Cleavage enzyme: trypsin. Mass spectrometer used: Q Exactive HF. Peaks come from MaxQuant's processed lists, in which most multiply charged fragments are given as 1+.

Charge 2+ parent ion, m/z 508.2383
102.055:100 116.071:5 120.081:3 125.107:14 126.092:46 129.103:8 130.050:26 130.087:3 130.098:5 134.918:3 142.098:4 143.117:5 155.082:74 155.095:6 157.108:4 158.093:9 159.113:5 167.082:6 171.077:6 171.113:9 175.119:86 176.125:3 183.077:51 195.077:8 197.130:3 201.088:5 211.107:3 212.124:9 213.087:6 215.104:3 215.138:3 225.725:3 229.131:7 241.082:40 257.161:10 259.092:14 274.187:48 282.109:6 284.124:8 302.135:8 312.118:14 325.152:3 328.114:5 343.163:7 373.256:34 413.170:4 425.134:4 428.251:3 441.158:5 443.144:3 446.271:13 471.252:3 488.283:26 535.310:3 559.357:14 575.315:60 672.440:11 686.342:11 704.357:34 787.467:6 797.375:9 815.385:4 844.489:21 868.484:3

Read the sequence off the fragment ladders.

The precursor appears at m/z 508.2383 with charge 2+; its neutral mass is 1014.462 Da.

y series read C-terminus first; origin at water plus a proton (19.018):
y1 175.119: +156.101 = R
y2 274.187: +99.068 = V
y3 373.256: +99.069 = V
y4 488.283: +115.027 = D
y5 575.315: +87.032 = S
y6 704.357: +129.042 = E
From the last y ion up to MH+: 311.11 = residues left unassigned

b series read N-terminus first; origin at a proton (1.007):
b 183.077: +182.070 = residues left unassigned
b 312.118: +129.041 = E
b 441.158: +129.040 = E

Sequence with mass gaps: [182.070]EESDVVR.

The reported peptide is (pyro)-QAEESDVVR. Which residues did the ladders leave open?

(pyro)-QA accounts for the 182.070 gap (calc. 182.069).
Calculated mass 1014.462 Da; observed 1014.462 Da.

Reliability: confident, 99%
Fragment ions:
102.055,imm E
155.082,a2
157.108,y1-H2O
158.093,y1-NH3
175.119,y1
183.077,b2
201.088,int AE
215.104,int DV
241.082,int EE-H2O
257.161,y2-NH3
259.092,int EE
274.187,y2
284.124,a3
302.135,int SDV
312.118,b3
373.256,y3
441.158,b4
471.252,y4-NH3
488.283,y4
575.315,y5
686.342,y6-H2O
704.357,y6
815.385,y7-H2O